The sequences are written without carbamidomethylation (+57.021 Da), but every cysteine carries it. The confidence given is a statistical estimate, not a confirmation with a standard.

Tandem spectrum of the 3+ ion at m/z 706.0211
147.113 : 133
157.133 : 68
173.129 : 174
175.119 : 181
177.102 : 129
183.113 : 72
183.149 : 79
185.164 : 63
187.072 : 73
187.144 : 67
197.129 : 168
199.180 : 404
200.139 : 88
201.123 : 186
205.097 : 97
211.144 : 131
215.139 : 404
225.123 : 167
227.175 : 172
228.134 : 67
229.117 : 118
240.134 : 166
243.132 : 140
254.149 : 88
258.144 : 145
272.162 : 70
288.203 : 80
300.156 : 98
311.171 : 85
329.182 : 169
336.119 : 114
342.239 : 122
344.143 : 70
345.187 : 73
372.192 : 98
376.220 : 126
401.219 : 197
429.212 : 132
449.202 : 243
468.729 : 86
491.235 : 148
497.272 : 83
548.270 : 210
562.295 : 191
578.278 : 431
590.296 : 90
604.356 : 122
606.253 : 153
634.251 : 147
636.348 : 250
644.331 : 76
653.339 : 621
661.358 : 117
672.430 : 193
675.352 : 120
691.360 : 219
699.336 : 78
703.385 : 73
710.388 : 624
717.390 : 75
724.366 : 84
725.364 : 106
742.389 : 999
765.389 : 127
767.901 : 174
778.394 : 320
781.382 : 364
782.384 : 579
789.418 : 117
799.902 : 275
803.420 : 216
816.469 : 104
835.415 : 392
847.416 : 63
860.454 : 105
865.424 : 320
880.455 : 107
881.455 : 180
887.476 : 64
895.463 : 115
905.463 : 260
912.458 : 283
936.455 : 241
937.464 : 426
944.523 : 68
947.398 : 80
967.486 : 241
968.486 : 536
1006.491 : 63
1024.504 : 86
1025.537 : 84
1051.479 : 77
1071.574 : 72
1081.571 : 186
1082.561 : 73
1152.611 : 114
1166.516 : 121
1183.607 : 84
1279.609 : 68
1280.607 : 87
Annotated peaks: 175.119 y1 | 215.139 a2 | 225.123 b2-H2O | 243.132 b2 | 272.162 a3 | 300.156 b3 | 429.212 b4-H2O | 636.348 y11(2+) | 699.336 b13-H2O(2+) | 710.388 y13-CH4SO(2+) | 742.389 y13(2+) | 767.901 y14-CH4SO(2+) | 799.902 y14(2+) | 803.420 y15-CH4SO(2+) | 835.415 y15(2+) | 905.463 y17-CH4SO(2+) | 937.464 y17(2+)
Assignment: ELGFADPDGM[+15.9949]PLRDVLAQR - 90%
PTMs: oxidation on M10; Chemical formula: C91H146N26O30S; Monoisotopic mass: 2115.0419 Da

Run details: Sample details: organism: Synechococcus; treatment: cyanophage infection. The sample was digested using trypsin. Fragmentation: HCD; instrument: Q Exactive.